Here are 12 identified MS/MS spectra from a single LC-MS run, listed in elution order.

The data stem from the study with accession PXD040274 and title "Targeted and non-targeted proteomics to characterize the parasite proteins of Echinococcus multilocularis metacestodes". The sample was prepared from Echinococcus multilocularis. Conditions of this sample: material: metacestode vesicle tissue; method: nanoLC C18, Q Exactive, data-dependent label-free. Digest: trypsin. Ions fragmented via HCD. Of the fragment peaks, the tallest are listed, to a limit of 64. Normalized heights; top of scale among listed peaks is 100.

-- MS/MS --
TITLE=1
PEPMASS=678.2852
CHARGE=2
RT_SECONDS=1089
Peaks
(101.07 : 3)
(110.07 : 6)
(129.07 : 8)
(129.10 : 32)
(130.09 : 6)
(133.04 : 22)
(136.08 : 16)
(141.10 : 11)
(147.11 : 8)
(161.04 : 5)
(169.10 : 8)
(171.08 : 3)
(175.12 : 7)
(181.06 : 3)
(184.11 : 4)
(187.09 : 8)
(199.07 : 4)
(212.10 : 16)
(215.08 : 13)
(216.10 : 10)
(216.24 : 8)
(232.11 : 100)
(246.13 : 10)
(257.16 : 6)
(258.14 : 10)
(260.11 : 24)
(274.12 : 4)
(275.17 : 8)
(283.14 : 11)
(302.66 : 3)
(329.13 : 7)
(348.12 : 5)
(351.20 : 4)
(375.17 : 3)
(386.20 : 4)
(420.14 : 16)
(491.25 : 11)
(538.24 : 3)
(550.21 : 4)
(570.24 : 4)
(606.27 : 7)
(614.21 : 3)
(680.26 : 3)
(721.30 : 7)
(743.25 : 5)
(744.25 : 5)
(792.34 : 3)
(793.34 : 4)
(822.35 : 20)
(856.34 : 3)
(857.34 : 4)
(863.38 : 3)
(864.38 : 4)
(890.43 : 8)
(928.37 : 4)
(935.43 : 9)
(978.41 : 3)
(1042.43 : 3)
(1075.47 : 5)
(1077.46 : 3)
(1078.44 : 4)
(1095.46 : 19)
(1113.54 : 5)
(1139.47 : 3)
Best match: C(cam)VC(cam)LTDDSEQK via the M+1 peak, 99%
Formula: C52H87N15O23S2
Source protein: Ankyrin (A0A068Y9K1)
Taxon: Echinococcus multilocularis
Precursor neutral mass: 1354.556 Da (M+1 peak)
Matched peaks: 101.07 [immonium Q]; 129.10 [y1-H2O]; 130.09 [y1-NH3]; 133.04 [a1]; 147.11 [y1]; 232.11 [a2]; 246.13 [int(C(cam)L-CO)]; 257.16 [y2-H2O]; 258.14 [y2-NH3]; 260.11 [b2]; 274.12 [int(C(cam)L)]; 275.17 [y2]; 375.17 [int(C(cam)LT)]; 386.20 [y3-H2O]; 420.14 [b3]; 491.25 [y4]; 606.27 [y5]; 721.30 [y6]; 822.35 [y7]; 935.43 [y8]; 1077.46 [y9-H2O]; 1078.44 [y9-NH3]; 1095.46 [y9]

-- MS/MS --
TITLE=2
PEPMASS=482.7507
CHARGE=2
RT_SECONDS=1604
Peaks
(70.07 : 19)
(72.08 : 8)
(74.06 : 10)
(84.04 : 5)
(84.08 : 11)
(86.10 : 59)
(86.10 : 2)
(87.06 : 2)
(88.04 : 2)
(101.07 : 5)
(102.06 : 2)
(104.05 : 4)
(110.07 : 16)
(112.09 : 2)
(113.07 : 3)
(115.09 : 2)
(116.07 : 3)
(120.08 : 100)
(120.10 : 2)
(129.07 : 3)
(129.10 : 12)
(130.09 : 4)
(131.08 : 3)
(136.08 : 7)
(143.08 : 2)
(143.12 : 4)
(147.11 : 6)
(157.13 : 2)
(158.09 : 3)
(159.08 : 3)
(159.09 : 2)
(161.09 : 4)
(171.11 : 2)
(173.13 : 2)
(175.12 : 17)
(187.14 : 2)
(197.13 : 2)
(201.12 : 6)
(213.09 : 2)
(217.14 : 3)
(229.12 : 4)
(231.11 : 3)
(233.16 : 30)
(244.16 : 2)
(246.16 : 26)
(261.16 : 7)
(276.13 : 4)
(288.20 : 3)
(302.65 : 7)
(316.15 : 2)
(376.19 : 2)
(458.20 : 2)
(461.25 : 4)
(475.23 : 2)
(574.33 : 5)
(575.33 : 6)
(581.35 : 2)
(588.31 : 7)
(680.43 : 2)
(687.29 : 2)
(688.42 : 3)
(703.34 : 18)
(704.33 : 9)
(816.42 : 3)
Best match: FLDINDAR via the M+1 peak, 99%
Formula: C42H66N12O14
Source protein: DnaJ Hsp40 subfamily C member (EmuJ_000121600, A0A087VYZ2)
Taxon: Echinococcus multilocularis
Precursor neutral mass: 963.487 Da (M+1 peak)
Matched peaks: 86.10 [immonium L/I]; 87.06 [immonium N]; 88.04 [immonium D]; 112.09 [immonium R-NH3]; 120.08 [immonium F]; 158.09 [y1-NH3]; 175.12 [y1]; 201.12 [int(LD-CO)]; 229.12 [int(LD)]; 233.16 [a2]; 246.16 [y2]; 261.16 [b2]; 376.19 [b3]; 458.20 [y4-NH3]; 475.23 [y4]; 588.31 [y5]; 703.34 [y6]; 816.42 [y7]

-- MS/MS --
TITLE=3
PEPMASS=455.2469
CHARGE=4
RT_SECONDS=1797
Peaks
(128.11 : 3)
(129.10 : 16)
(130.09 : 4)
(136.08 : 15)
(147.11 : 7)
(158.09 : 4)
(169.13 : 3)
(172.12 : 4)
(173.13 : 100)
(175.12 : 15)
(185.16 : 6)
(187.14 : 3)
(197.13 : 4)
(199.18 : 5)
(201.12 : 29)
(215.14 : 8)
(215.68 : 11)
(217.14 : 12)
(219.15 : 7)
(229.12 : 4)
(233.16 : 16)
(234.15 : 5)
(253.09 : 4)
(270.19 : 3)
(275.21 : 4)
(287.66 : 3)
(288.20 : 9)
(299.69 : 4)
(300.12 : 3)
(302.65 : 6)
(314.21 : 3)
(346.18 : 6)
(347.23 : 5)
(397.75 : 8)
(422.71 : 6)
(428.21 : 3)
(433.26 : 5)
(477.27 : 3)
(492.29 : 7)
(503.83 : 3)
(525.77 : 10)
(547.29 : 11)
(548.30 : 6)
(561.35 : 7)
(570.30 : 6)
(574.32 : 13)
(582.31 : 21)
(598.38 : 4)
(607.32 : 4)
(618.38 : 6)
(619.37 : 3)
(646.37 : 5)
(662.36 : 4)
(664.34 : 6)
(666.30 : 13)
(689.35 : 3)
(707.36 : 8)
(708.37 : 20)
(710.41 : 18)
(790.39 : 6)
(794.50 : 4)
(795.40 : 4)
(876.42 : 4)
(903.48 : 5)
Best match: RLYNVVIDHHTFFR via the M+1 peak, 90%
Formula: C85H125N25O20
Source protein: SPRY domain containing protein (EmuJ_000446700, A0A068XYB7)
Taxon: Echinococcus multilocularis
Precursor neutral mass: 1816.958 Da (M+1 peak)
Matched peaks: 136.08 [immonium Y]; 158.09 [y1-NH3]; 175.12 [y1]; 270.19 [b2]; 422.71 [y6++]; 433.26 [b3]; 547.29 [b9-NH3++]; 570.30 [y4]; 646.37 [b5]; 689.35 [y5-H2O]; 707.36 [y5]; 708.37 [y5 isotope]

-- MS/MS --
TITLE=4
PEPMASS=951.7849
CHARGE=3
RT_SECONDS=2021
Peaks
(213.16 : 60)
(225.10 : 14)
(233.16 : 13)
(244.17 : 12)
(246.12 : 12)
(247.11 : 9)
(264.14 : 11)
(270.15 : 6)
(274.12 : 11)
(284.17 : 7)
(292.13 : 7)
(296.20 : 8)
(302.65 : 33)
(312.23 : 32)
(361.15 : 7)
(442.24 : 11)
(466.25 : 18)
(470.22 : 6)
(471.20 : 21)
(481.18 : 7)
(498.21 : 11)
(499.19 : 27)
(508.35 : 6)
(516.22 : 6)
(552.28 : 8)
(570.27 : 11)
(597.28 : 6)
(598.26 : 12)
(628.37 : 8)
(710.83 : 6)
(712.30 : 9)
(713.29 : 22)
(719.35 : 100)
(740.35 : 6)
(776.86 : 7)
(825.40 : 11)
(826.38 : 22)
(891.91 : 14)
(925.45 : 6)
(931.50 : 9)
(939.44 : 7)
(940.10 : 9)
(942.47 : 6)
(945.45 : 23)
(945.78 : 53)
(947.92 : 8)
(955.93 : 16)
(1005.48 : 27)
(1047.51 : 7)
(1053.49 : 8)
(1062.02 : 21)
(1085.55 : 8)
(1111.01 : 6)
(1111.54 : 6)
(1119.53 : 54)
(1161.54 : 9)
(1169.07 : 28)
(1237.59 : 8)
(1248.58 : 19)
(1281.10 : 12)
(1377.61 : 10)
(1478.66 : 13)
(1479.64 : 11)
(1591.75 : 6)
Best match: QYSHVDLVQMVDGYNGDRGTAISGNR via the M+1 peak, 99%
Formula: C119H186N38O42S
Source protein: serine--tRNA ligase (EmuJ_001197300, A0A068XUU2)
Taxon: Echinococcus multilocularis
Precursor neutral mass: 2852.333 Da (M+1 peak)
Matched peaks: 213.16 [int(LV)]; 225.10 [int(SH)]; 264.14 [a2]; 274.12 [b2-H2O]; 292.13 [b2]; 361.15 [b3-H2O]; 466.25 [y9++]; 498.21 [b4-H2O]; 499.19 [b4-NH3]; 516.22 [b4]; 552.28 [y11++]; 597.28 [b5-H2O]; 598.26 [b5-NH3]; 710.83 [y14-NH3++]; 712.30 [b6-H2O]; 713.29 [b6-NH3]; 719.35 [y14++]; 776.86 [y15++]; 825.40 [b7-H2O]; 826.38 [y16++]; 891.91 [y17++]; 925.45 [b8-NH3]; 931.50 [y9]; 942.47 [b8]; 945.45 [precursor-H2O+++]; 945.78 [precursor-NH3+++]; 955.93 [y18++]; 1005.48 [y19++]; 1053.49 [b9-NH3]; 1062.02 [y20++]; 1085.55 [y11-H2O]; 1111.01 [y21-NH3++]; 1119.53 [y21++]; 1169.07 [y22++]; 1237.59 [y23++]; 1281.10 [y24++]

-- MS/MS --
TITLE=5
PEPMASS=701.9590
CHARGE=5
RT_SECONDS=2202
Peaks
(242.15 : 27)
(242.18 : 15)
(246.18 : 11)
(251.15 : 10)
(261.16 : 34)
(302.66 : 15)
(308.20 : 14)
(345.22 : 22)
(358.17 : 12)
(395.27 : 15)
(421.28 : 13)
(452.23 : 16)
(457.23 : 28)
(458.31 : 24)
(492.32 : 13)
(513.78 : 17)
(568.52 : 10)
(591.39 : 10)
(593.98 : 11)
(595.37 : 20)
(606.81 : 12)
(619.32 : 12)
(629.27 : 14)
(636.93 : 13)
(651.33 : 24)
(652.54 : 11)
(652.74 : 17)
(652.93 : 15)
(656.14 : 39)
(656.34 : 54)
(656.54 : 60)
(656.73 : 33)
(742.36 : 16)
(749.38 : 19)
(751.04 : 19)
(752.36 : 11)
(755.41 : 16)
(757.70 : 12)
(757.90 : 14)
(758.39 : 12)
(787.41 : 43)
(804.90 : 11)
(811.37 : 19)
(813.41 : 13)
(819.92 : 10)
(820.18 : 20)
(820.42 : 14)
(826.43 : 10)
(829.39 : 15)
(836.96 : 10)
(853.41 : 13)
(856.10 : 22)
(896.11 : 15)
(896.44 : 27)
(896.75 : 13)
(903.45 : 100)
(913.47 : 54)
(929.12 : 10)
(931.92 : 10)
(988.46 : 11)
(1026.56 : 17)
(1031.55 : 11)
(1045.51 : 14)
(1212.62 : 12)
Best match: LDPPLIAVGSASLHENQHQGDLGELGTC(cam)HLAVR via the M+1 peak, 85%
Formula: C150H242N46O49S
Source protein: Nucleoporin seh1 A (EmuJ_000443000, A0A068XXP2)
Taxon: Echinococcus multilocularis
Precursor neutral mass: 3504.759 Da (M+1 peak)
Matched peaks: 308.20 [int(PPL)]; 345.22 [y3]; 395.27 [int(PLIA)]; 421.28 [int(PPLI)]; 458.31 [y4]; 492.32 [int(PPLIA)]; 513.78 [y9++]; 591.39 [int(PPLIAV)]; 595.37 [y5]; 606.81 [y11++]; 656.14 [y31^5]; 656.34 [y31^5 isotope]; 656.54 [y31^5 2nd isotope]; 656.73 [y31^5 3rd isotope]; 749.38 [y14++]; 755.41 [y6]; 757.70 [y20+++]; 804.90 [y15-NH3++]; 813.41 [y15++]; 896.11 [y25+++]; 896.44 [y8-NH3]; 913.47 [y8]; 929.12 [y26+++]; 1026.56 [y9]; 1212.62 [y11]

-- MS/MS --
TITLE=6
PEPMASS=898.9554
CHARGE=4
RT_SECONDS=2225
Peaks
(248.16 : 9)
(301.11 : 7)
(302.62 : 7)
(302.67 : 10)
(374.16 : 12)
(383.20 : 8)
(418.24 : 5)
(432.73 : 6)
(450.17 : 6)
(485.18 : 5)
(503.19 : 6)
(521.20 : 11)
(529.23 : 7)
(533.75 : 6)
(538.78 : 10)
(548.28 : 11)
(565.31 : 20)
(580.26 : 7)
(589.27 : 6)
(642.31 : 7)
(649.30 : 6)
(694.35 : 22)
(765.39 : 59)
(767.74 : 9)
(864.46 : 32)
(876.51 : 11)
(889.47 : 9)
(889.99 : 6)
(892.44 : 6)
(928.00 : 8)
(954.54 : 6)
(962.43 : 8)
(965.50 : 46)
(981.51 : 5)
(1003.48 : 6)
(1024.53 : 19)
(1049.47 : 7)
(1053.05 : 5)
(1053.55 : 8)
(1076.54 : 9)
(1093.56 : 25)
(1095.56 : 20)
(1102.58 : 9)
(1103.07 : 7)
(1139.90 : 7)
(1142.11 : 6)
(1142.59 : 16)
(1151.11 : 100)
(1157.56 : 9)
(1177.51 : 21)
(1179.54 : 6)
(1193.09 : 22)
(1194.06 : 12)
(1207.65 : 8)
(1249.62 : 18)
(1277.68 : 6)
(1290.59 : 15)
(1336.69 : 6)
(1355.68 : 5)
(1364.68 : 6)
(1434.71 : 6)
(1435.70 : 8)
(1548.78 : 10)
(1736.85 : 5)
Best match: SSSGMAKPTDSQLPVVLRPC(cam)SDAIQTVAEFKDR via the M+2 peak, 99%
Formula: C152H252N44O52S2
Source protein: Adenylyl cyclase-associated protein (EmuJ_000897100, A0A068YG57)
Taxon: Echinococcus multilocularis
Precursor neutral mass: 3591.792 Da (M+2 peak)
Matched peaks: 301.11 [b4-H2O]; 383.20 [y6++]; 418.24 [y3]; 432.73 [y7++]; 450.17 [b5]; 503.19 [b6-H2O]; 521.20 [b6]; 529.23 [int(PTDSQ)]; 538.78 [y9-NH3++]; 548.28 [y4-NH3]; 565.31 [y4]; 580.26 [b12-H2O++]; 589.27 [b12++]; 642.31 [int(PTDSQL)]; 649.30 [b7]; 694.35 [y5]; 765.39 [y6]; 767.74 [y20+++]; 864.46 [y7]; 928.00 [b18++]; 962.43 [b10]; 965.50 [y8]; 981.51 [y26+++]; 1049.47 [b11]; 1053.05 [y18++]; 1053.55 [y18++ isotope]; 1076.54 [y9-NH3]; 1093.56 [y9]; 1102.58 [y19++]; 1142.11 [y20-H2O++]; 1142.59 [y20-NH3++]; 1151.11 [y20++]; 1157.56 [b22++]; 1177.51 [b12]; 1193.09 [b23++]; 1207.65 [y21++]; 1249.62 [b24++]; 1277.68 [y11]; 1290.59 [b13]; 1355.68 [b26-NH3++]; 1736.85 [y15]

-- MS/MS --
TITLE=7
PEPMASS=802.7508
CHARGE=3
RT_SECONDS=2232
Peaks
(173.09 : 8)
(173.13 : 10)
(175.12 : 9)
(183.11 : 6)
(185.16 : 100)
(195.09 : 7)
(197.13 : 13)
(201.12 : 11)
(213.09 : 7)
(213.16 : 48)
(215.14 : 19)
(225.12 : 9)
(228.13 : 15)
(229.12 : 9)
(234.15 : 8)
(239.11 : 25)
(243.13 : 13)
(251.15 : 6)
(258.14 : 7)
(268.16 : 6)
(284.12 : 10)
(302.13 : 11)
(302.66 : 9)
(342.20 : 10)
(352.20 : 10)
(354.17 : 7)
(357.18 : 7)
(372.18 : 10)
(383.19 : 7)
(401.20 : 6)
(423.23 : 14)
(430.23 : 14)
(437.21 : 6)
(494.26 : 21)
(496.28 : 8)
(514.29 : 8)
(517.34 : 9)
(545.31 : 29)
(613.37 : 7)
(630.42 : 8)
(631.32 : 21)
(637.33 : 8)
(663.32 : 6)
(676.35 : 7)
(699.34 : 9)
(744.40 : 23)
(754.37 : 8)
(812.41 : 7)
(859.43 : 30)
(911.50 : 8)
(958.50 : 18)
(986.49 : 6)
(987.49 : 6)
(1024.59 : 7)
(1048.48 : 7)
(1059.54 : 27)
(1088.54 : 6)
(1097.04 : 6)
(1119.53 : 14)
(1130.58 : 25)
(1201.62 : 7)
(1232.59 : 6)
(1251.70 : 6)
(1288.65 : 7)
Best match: LVETAVKDFNSAATVDLHAFEK via the M+1 peak, 99%
Formula: C108H169N27O35
Source protein: Mitochondrial import receptor subunit tom70 (EmuJ_001104500, A0A068YET1)
Taxon: Echinococcus multilocularis
Precursor neutral mass: 2405.231 Da (M+1 peak)
Matched peaks: 173.09 [int(TA)]; 173.13 [int(TV-CO)]; 183.11 [int(TV-H2O)]; 185.16 [a2]; 201.12 [int(TV)]; 213.16 [b2]; 229.12 [int(VE)]; 251.15 [int(LH)]; 258.14 [y2-H2O]; 284.12 [int(ETA-H2O)]; 302.13 [int(ETA)]; 342.20 [b3]; 401.20 [int(VETA)]; 423.23 [y3]; 437.21 [int(DLHA)]; 494.26 [y4]; 496.28 [b5-H2O]; 514.29 [b5]; 631.32 [y5]; 744.40 [y6]; 859.43 [y7]; 958.50 [y8]; 1059.54 [y9]; 1088.54 [y20-NH3++]; 1097.04 [y20++]; 1130.58 [y10]; 1201.62 [y11]; 1288.65 [y12]

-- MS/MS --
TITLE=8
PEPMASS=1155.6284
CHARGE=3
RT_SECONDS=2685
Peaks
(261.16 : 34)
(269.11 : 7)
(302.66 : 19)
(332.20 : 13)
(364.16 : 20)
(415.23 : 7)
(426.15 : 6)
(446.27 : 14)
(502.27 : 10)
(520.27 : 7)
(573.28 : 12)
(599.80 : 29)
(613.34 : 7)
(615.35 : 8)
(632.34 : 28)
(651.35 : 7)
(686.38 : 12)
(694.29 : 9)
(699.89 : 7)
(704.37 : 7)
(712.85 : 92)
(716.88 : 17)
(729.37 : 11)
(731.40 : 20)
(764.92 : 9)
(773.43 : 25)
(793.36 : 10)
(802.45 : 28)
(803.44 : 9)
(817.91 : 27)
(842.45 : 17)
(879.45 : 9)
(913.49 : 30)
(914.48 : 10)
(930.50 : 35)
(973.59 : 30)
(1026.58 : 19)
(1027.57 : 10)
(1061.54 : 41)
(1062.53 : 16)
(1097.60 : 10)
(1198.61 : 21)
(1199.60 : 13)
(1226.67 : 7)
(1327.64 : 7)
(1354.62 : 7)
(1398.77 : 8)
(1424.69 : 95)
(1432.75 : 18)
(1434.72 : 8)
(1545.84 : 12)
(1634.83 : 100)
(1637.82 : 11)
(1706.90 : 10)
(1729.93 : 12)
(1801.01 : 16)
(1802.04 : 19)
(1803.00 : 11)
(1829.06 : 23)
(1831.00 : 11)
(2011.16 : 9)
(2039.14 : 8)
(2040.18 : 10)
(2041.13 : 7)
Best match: LFATSLAIRPSSGMLLAVPIPEHMQAVGETVAR via the M+2 peak, 99%
Formula: C154H256N42O44S2
Source protein: Pseudouridine metabolizing bifunctional protein (EmuJ_001035600, A0A068YDK4)
Taxon: Echinococcus multilocularis
Precursor neutral mass: 3463.863 Da (M+2 peak)
Matched peaks: 261.16 [b2]; 269.11 [int(HM)]; 332.20 [b3]; 364.16 [int(PEH)]; 415.23 [b4-H2O]; 446.27 [y4]; 502.27 [b5-H2O]; 520.27 [b5]; 599.80 [y11++]; 615.35 [b6-H2O]; 632.34 [y6]; 694.29 [int(PEHMQA)]; 712.85 [y13++]; 716.88 [b14++]; 731.40 [y7]; 764.92 [b15-NH3++]; 773.43 [b15++]; 802.45 [y8]; 817.91 [y15++]; 930.50 [y9]; 973.59 [b9]; 1061.54 [y10]; 1198.61 [y11]; 1226.67 [b12-H2O]; 1327.64 [y12]; 1424.69 [y13]; 1432.75 [b14]; 1545.84 [b15]; 1634.83 [y15]

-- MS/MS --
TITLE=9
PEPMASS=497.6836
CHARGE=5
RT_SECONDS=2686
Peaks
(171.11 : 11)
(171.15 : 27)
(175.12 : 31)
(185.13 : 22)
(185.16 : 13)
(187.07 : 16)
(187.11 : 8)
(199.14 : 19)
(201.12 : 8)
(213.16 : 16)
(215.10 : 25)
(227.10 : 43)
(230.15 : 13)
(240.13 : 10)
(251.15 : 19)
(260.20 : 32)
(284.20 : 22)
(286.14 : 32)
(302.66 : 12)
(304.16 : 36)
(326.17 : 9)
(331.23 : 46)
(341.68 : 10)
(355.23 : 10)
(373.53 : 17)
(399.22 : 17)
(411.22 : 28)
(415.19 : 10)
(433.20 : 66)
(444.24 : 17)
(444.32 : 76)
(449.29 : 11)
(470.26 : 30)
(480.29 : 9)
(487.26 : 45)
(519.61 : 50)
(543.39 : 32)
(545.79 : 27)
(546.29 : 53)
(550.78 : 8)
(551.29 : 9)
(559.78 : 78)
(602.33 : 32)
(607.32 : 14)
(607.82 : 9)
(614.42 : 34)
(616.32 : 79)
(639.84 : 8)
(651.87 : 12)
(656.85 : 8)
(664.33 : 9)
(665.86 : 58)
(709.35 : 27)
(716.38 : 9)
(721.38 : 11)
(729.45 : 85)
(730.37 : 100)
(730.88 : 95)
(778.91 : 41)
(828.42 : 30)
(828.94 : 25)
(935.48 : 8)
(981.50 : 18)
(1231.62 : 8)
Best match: TKLHSDLADHLVEPVVDAVLAIK via the M+1 peak, 99%
Formula: C112H187N29O34
Source protein: T complex protein 1 subunit zeta (EmuJ_000140900, A0A077RCZ4)
Taxon: Echinococcus multilocularis
Precursor neutral mass: 2483.382 Da (M+1 peak)
Matched peaks: 171.11 [int(AV)]; 171.15 [int(VV-CO)]; 185.13 [int(LA)]; 185.16 [int(LV-CO)]; 187.07 [int(AD)]; 187.11 [int(VD-CO)]; 199.14 [int(VV)]; 213.16 [int(LV)]; 215.10 [int(VD)]; 227.10 [int(EP)]; 230.15 [b2]; 251.15 [int(LH)]; 260.20 [y2]; 284.20 [int(AVL)]; 286.14 [int(VDA)]; 326.17 [int(VEP)]; 331.23 [y3]; 341.68 [b6++]; 355.23 [int(AVLA)]; 373.53 [b10+++]; 399.22 [int(DAVL)]; 411.22 [b11+++]; 444.24 [b12+++]; 444.32 [y4]; 480.29 [b4]; 487.26 [b13+++]; 519.61 [b14+++]; 543.39 [y5]; 550.78 [b10-H2O++]; 559.78 [b10++]; 607.32 [b11-H2O++]; 607.82 [b11-NH3++]; 614.42 [y6]; 616.32 [b11++]; 656.85 [b12-H2O++]; 664.33 [b6-H2O]; 665.86 [b12++]; 721.38 [b13-H2O++]; 729.45 [y7]; 778.91 [b14++]; 935.48 [b17++]; 981.50 [b9]

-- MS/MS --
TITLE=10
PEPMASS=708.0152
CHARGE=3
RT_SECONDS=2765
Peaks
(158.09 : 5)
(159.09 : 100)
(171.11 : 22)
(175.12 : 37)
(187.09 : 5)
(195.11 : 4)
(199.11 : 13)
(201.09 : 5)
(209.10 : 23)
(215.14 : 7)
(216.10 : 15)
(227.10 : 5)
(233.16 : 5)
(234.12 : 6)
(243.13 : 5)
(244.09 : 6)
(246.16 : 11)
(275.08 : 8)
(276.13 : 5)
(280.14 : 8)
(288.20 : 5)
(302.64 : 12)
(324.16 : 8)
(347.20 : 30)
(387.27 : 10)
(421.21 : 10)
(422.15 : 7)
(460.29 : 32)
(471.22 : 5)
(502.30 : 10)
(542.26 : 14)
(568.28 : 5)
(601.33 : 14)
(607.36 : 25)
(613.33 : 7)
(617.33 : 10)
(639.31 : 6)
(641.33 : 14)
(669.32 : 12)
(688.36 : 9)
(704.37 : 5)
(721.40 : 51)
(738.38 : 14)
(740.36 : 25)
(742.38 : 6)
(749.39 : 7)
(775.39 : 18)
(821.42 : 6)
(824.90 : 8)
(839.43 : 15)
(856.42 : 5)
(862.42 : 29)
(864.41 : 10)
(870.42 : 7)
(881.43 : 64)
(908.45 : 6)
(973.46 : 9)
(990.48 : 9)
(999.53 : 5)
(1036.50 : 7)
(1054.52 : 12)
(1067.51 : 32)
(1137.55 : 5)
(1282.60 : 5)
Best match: TPPPEFAVSQWC(cam)NFLTAR via the M+1 peak, 99%
Formula: C97H141N25O27S
Source protein: Expressed conserved protein (EmuJ_000573000, A0A068Y567)
Taxon: Echinococcus multilocularis
Precursor neutral mass: 2121.024 Da (M+1 peak)
Matched peaks: 158.09 [y1-NH3]; 159.09 [immonium W]; 171.11 [a2]; 175.12 [y1]; 195.11 [int(PP)]; 199.11 [b2]; 215.14 [int(LT)]; 216.10 [int(SQ)]; 227.10 [int(PE)]; 246.16 [y2]; 275.08 [int(C(cam)N)]; 324.16 [int(PPE)]; 347.20 [y3]; 421.21 [int(PPPE)]; 422.15 [int(C(cam)NF)]; 460.29 [y4]; 471.22 [int(PPEF)]; 542.26 [int(PPEFA)]; 568.28 [int(PPPEF)]; 607.36 [y5]; 639.31 [int(PPPEFA)]; 641.33 [a6]; 669.32 [b6]; 704.37 [y6-NH3]; 721.40 [y6]; 740.36 [b7]; 821.42 [b8-H2O]; 839.43 [b8]; 881.43 [y7]; 908.45 [b9-H2O]; 1036.50 [b10-H2O]; 1054.52 [b10]; 1067.51 [y8]; 1282.60 [y10]

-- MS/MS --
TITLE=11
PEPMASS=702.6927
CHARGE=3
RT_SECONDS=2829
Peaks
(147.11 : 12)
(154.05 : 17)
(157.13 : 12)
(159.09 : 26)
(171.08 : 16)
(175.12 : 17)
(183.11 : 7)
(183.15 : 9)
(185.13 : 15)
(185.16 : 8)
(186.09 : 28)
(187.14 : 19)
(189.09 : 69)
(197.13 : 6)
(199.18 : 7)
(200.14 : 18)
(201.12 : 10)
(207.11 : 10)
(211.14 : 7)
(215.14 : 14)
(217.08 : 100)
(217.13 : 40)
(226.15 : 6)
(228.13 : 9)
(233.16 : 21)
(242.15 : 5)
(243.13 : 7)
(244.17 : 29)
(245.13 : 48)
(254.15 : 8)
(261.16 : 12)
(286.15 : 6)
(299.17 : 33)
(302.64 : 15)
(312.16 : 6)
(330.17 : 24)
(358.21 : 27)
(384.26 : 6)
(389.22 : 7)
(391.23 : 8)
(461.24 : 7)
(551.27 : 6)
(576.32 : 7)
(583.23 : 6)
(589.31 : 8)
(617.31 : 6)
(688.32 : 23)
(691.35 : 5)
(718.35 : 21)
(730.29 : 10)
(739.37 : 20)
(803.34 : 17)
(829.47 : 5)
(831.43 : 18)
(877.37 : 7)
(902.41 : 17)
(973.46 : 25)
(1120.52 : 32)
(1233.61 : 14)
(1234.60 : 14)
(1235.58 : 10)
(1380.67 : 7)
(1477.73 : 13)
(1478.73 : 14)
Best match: SELANLPFLFAVDHC(cam)FPK via the M+1 peak, 98%
Formula: C99H145N23O26S
Source protein: Selenocysteine specific elongation factor (EmuJ_000516300, A0A068Y6H5)
Taxon: Echinococcus multilocularis
Precursor neutral mass: 2105.056 Da (M+1 peak)
Matched peaks: 147.11 [y1]; 157.13 [int(LA-CO)]; 183.15 [int(LP-CO)]; 185.13 [int(LA)]; 186.09 [int(AN)]; 189.09 [a2]; 200.14 [int(NL-CO)]; 211.14 [int(LP)]; 215.14 [int(EL-CO)]; 217.08 [b2]; 217.13 [int(PF-CO)]; 226.15 [y2-H2O]; 228.13 [int(NL)]; 233.16 [int(FL-CO)]; 243.13 [int(EL)]; 244.17 [y2]; 245.13 [int(PF)]; 261.16 [int(FL)]; 299.17 [int(LAN)]; 312.16 [b3-H2O]; 330.17 [b3]; 358.21 [int(LPF)]; 391.23 [y3]; 551.27 [y4]; 576.32 [int(PFLFA)]; 617.31 [y10++]; 688.32 [y5]; 739.37 [y12++]; 803.34 [y6]; 902.41 [y7]; 973.46 [y8]; 1120.52 [y9]; 1233.61 [y10]; 1234.60 [y10 isotope]; 1380.67 [y11]; 1477.73 [y12]; 1478.73 [y12 isotope]

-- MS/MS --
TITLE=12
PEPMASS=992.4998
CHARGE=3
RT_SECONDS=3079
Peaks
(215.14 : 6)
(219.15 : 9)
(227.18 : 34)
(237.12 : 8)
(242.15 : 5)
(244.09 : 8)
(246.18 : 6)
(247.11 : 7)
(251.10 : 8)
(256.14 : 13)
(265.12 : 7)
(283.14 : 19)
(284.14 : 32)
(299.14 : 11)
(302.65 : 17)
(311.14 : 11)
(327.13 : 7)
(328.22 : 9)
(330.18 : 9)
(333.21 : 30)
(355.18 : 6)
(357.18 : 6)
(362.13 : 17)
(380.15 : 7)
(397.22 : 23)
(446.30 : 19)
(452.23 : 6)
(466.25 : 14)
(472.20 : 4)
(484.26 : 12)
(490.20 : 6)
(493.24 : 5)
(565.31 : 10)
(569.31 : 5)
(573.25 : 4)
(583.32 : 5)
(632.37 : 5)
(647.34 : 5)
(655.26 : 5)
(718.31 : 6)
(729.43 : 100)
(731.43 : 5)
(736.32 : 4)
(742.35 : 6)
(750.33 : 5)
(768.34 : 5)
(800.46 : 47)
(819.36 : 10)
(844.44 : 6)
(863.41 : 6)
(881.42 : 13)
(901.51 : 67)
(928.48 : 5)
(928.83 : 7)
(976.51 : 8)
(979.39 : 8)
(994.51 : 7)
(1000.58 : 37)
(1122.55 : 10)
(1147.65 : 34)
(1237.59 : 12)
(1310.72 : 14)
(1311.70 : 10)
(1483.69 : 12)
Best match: LITSSYTDLQDYTYYFVTAPWLSVK via the M+1 peak, 99%
Formula: C142H204N28O42
Source protein: AP-2 complex subunit alpha (EmuJ_001050200, A0A068YKU8)
Taxon: Echinococcus multilocularis
Precursor neutral mass: 2974.478 Da (M+1 peak)
Matched peaks: 215.14 [y4-NH3++]; 227.18 [b2]; 237.12 [int(YT-CO)]; 242.15 [int(LQ)]; 244.09 [int(QD)]; 246.18 [y2]; 247.11 [int(YT-H2O)]; 251.10 [int(SY)]; 256.14 [int(PW-CO)]; 265.12 [int(YT)]; 283.14 [int(YF-CO)]; 284.14 [int(PW)]; 299.14 [int(YY-CO)]; 311.14 [int(YF)]; 327.13 [int(YY)]; 328.22 [b3]; 333.21 [y3]; 355.18 [int(APW)]; 357.18 [int(DLQ)]; 362.13 [int(YTD-H2O)]; 380.15 [int(YTD)]; 397.22 [int(PWL)]; 446.30 [y4]; 484.26 [int(PWLS)]; 583.32 [int(PWLSV)]; 632.37 [y5]; 647.34 [b6-H2O]; 729.43 [y6]; 800.46 [y7]; 863.41 [b8-H2O]; 881.42 [b8]; 901.51 [y8]; 976.51 [b9-H2O]; 994.51 [b9]; 1000.58 [y9]; 1147.65 [y10]; 1237.59 [b11]; 1310.72 [y11]; 1483.69 [b13-H2O]